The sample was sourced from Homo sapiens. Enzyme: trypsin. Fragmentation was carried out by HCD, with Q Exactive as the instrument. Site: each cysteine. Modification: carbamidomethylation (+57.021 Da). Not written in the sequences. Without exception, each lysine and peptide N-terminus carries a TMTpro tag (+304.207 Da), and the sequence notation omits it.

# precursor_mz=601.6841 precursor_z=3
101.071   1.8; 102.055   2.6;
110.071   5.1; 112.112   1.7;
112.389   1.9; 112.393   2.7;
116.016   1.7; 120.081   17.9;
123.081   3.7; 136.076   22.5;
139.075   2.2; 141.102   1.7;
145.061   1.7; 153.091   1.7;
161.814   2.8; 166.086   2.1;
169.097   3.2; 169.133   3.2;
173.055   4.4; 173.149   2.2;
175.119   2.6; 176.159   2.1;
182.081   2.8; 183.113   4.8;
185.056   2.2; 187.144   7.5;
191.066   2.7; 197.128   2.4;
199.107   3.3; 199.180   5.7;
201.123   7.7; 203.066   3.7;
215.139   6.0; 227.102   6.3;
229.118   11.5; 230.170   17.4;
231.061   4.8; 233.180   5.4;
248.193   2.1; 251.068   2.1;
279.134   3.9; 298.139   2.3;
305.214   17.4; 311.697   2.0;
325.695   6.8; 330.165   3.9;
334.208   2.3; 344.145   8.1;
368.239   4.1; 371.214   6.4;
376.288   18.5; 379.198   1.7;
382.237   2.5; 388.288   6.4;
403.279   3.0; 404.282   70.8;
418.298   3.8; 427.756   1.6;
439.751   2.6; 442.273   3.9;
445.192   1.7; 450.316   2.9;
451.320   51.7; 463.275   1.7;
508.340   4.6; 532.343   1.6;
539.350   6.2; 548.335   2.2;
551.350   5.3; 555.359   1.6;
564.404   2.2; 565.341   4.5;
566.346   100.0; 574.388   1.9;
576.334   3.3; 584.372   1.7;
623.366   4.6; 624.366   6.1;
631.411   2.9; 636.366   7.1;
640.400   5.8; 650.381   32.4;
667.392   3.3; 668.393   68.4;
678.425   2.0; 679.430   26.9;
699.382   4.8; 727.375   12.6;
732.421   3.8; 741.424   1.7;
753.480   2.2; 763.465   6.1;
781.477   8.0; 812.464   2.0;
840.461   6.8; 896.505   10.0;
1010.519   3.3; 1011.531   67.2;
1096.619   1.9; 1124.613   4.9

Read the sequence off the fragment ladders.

The precursor at m/z 601.6841 with charge 3+ has a neutral mass of 1802.030 Da.

y-ion ladder, read starting at the C-terminus, from H2O plus a proton (19.018):
y1 451.320: +432.302 = K(+304.21)
y2 566.346: +115.026 = D
y3 679.430: +113.084 = L/I
Interval from the last y ion to the full peptide (MH+): 1123.61 = an unassigned stretch

b fragments, read from the N-terminus, starting with one proton (1.007):
b1 404.282: +403.275 = V with the terminal +304.21
b3 668.393: +264.111 = a mass that would fit T + Y
b4 781.477: +113.084 = L/I
b5 896.505: +115.028 = D
b6 1011.531: +115.026 = D
b7 1124.613: +113.082 = L/I
The whole peptide (MH+ - H2O) lies 660.41 above the last b ion, matching an unassigned stretch

The steps fix V(264.111 Da)LDDLLDK, where a mass stands for residues that they leave open. Read L as L or I.

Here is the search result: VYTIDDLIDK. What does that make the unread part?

264.111: YT, 264.111 by calculation
Calculated mass 1802.032 Da; observed 1802.030 Da.

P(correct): 0.99
Assignments: y1 +K at 451.320, y2 +D at 566.346, y3 +I at 679.430, b1 +V at 404.282, b3 +YT at 668.393, b4 +I at 781.477, b5 +D at 896.505, b6 +D at 1011.531, b7 +L at 1124.613, y2-H2O at 548.335, b3-H2O at 650.381, b4-H2O at 763.465, a1 at 376.288, a2 at 539.350, a3 at 640.400, a4 at 753.480, a7 at 1096.619, int. TI-CO at 187.144, int. TI-H2O at 197.128, int. ID-CO at 201.123, int. DD-CO at 203.066, int. TI at 215.139, int. ID at 229.118, int. DD at 231.061, int. TID at 330.165, int. IDD at 344.145, int. TIDD at 445.192, imm. Y at 136.076, cleaved tag at 305.214